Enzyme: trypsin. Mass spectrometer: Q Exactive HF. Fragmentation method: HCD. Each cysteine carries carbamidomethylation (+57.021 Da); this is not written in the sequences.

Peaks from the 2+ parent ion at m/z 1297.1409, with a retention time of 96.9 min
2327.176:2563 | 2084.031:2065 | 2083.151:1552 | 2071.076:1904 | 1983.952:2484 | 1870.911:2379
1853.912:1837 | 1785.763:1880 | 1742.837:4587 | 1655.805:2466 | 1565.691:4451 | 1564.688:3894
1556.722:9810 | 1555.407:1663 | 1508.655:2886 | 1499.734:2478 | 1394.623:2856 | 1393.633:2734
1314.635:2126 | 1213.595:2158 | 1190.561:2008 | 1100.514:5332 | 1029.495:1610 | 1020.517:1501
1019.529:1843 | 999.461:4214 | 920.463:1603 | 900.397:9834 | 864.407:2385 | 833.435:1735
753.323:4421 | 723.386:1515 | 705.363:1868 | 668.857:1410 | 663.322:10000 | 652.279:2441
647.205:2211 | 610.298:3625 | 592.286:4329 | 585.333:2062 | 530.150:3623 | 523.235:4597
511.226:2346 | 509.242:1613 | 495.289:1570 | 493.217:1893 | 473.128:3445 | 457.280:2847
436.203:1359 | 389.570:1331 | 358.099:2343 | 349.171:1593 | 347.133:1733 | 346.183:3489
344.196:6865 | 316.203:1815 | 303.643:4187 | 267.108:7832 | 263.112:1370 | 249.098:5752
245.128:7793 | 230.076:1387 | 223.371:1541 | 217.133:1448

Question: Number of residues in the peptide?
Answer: Number of residues: 24.

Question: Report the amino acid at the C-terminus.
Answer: K = lysine.

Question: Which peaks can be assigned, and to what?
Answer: 900.397 -> y8, 1556.722 -> y15, 267.108 -> b2, 245.128 -> int. PF, 344.196 -> int. PFV, 249.098 -> b2-18, 1100.514 -> y10, 523.235 -> y5, 1742.837 -> y17, 753.323 -> y7, 592.286 -> b5-18, 999.461 -> y9, 610.298 -> b5, 457.280 -> int. PFVL, 2327.176 -> y22, 1983.952 -> y19, 1499.734 -> y14, 1655.805 -> y16, 652.279 -> y6, 1870.911 -> y18, 511.226 -> b4, 1213.595 -> y11, 1314.635 -> y12, 2071.076 -> b19, 493.217 -> b4-18, 705.363 -> b6-18, 1019.529 -> b9-18, 833.435 -> b7-18, 920.463 -> b8-18, 349.171 -> y3, 723.386 -> b6, 1020.517 -> b9-17, 217.133 -> int. PF-28, 436.203 -> y4

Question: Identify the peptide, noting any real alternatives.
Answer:
  EHPFVLQSVGGQTLTVFTESSSDK [99%]

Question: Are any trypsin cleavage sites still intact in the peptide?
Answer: No.